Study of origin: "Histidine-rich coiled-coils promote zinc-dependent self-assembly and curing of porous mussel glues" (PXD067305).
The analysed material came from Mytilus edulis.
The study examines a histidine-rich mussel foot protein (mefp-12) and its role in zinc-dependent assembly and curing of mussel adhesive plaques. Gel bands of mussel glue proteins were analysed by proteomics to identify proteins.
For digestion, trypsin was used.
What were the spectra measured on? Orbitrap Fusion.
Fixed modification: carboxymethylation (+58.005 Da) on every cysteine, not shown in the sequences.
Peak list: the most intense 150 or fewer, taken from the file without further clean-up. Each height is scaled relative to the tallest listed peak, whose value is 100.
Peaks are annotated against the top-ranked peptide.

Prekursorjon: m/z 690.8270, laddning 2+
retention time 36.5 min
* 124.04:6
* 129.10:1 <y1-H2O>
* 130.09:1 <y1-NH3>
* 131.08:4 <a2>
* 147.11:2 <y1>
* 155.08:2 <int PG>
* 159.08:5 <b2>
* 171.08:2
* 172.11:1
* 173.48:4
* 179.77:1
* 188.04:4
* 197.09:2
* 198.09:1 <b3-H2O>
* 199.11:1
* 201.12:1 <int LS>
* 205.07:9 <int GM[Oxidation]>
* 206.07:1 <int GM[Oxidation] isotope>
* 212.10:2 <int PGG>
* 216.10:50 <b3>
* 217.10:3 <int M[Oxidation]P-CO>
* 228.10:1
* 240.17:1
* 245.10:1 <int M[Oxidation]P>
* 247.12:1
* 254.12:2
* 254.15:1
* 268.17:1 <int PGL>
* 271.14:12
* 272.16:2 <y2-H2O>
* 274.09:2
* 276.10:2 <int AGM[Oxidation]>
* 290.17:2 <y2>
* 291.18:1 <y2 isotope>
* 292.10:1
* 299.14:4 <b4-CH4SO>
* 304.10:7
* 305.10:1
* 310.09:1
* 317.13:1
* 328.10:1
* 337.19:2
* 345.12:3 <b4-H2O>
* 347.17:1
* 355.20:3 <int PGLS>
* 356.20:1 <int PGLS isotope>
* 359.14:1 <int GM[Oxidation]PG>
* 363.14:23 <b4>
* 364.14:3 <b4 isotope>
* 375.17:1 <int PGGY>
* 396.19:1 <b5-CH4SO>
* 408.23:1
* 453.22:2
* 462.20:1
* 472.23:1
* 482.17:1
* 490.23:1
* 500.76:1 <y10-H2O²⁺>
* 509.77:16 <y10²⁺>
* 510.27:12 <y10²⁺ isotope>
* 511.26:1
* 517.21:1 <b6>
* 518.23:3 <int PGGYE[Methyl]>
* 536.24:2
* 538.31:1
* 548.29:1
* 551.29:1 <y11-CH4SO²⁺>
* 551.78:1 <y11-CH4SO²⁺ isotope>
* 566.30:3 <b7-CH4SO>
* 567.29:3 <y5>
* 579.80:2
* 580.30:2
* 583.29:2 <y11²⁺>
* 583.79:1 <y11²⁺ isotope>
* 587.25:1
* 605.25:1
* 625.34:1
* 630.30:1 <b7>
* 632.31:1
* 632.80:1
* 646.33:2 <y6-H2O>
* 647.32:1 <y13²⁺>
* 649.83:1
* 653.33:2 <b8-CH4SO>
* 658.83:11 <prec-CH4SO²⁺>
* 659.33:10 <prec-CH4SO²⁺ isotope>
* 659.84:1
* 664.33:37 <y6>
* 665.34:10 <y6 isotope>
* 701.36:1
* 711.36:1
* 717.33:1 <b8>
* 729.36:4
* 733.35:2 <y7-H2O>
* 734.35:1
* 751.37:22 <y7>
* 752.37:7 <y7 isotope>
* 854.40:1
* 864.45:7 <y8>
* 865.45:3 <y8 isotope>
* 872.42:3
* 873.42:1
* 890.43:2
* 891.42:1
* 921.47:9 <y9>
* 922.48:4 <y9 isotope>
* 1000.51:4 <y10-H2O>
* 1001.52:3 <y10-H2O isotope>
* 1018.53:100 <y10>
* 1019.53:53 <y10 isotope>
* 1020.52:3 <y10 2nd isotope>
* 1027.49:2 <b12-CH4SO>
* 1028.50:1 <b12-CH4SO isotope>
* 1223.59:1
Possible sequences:
1) SAGM[Oxidation]PGLSPGGYE[Methyl]K - 90%
Mods: oxidation on M4 and methylation on E13 | Calculated monoisotopic mass: 1379.6391 Da | Explained intensity: 84%